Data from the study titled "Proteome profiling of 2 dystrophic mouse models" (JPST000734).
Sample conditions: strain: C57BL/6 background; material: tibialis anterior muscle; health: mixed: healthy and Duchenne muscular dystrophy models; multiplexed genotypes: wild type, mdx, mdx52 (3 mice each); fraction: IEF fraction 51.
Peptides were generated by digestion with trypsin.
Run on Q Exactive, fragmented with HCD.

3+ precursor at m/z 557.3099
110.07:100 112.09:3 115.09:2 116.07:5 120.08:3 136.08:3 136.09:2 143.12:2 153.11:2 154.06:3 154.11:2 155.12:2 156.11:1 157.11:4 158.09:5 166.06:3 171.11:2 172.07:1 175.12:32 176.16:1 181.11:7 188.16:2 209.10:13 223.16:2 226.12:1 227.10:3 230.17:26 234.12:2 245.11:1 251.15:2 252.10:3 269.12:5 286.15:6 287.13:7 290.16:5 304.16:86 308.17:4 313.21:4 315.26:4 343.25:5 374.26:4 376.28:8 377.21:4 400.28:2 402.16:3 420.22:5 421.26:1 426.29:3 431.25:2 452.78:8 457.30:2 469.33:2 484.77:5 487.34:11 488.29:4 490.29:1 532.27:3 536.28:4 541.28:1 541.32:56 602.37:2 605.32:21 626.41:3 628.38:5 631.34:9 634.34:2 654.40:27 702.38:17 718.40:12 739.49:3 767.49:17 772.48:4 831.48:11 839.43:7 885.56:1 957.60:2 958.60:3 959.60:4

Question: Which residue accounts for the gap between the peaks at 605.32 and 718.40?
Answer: The residue matching the gap of 113.08 is leucine or isoleucine (L/I), residue mass 113.08.

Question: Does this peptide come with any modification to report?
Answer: Yes. To be listed: a TMT 6/10/11-plex tag on the N-terminus and oxidation on M1.

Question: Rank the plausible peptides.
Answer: [+229.1629]-M[+15.9949]LDIIHAVIDER, very high

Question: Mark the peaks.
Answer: 175.12 is y1 | 304.16 is y2 | 532.27 is y4 | 631.34 is y5 | 702.38 is y6 | 839.43 is y7 | 420.22 is y7(2+) | 377.21 is b1 | 490.29 is b2 | 605.32 is b3 | 718.40 is b4 | 831.48 is b5 | 484.77 is b6(2+) | 157.11 is y1-H2O | 158.09 is y1-NH3 | 286.15 is y2-H2O | 287.13 is y2-NH3 | 402.16 is y3-NH3 | 426.29 is b2-CH4SO | 541.32 is b3-CH4SO | 654.40 is b4-CH4SO | 767.49 is b5-CH4SO | 143.12 is internal-AV-CO | 171.11 is internal-AV | 181.11 is internal-HA-CO | 209.10 is internal-HA | 223.16 is internal-IH-CO | 251.15 is internal-IH | 308.17 is internal-HAV | 421.26 is internal-IHAV | 110.07 is imm H | 112.09 is imm R-NH3 | 230.17 is intact tag

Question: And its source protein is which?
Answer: Propionyl-CoA carboxylase beta chain, mitochondrial (Pccb, Q99MN9), residues 318 to 329.

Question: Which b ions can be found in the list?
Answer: b1, b2, b3, b4, b5 and b6.

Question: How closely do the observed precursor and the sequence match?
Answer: The error is +0.4 ppm relative to the theoretical m/z of 557.3097.

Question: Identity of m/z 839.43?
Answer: At m/z 839.43: y7, corresponding to the last 7 residues (HAVIDER), charge 1+.